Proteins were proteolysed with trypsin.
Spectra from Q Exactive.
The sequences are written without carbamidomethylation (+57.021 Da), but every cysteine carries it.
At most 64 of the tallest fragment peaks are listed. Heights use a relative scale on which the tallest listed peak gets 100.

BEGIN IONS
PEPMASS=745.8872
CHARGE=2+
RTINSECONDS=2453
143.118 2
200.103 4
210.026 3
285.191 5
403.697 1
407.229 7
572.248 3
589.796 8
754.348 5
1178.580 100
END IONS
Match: AAGIPSACGVSIPYK, probability 0.60
Peak assignments: y11 at 1178.580 | y11^2 at 589.796 | y3 at 407.229 | b3 at 200.103 | internal PSACGV at 572.248